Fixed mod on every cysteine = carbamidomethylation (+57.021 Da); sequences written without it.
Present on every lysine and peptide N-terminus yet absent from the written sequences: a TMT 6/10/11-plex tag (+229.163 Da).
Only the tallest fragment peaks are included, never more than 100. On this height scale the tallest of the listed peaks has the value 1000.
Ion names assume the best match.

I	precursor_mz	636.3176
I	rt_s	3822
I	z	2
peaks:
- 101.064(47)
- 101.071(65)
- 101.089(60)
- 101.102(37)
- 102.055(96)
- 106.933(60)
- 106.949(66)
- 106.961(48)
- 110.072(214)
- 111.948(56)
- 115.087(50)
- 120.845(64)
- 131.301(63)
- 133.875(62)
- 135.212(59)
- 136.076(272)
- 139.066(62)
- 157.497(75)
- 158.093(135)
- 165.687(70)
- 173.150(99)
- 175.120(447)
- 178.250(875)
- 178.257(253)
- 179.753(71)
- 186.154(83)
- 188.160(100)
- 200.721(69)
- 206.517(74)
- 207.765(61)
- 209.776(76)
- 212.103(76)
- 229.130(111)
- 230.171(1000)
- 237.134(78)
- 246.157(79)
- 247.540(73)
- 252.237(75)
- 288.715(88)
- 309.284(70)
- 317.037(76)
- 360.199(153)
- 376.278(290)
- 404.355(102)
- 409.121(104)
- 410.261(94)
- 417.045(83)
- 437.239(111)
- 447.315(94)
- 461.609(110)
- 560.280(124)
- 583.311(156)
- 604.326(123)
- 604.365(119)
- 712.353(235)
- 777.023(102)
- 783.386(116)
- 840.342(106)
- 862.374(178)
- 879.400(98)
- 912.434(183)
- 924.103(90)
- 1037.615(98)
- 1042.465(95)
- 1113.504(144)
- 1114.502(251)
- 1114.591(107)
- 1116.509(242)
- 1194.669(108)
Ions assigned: 175.120 y1 +R; 246.157 y2 +A; 360.199 y3 +N; 560.280 y5 +AE; 879.400 y7 +W(kyn)E; 583.311 b2 +YW(kyn); 712.353 b3 +E; 783.386 b4 +A; 912.434 b5 +E; 158.093 y1-17; 229.130 y2-17; 862.374 y7-17; 102.055 Imm-E; 136.076 Imm-Y; 230.171 whole tag
Shortlist: {"YW(kyn)EAENAR": 0.90}
Modified residues: oxidation to kynurenine on W2; Mass error: +4.8 ppm; Intensity explained: 36%; Bonds covered: 7 of 7; Protein's organism: Desulfitobacterium hafniense; Neutral mass: 1270.621 Da; Order not shown by the fragments: none

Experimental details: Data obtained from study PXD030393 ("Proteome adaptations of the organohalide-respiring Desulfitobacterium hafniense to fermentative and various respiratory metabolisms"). The specimen is from Desulfitobacterium hafniense DCB-2. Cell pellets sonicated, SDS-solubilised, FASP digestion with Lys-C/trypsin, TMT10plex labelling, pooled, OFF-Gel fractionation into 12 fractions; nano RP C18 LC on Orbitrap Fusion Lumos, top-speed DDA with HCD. Recorded for this sample: strain: DCB-2; material: cells; extract: OFF-Gel peptide fraction; fraction: 02. Enzyme used for proteolysis: trypsin. Tandem mass spectra were obtained on Orbitrap Fusion Lumos by means of HCD fragmentation.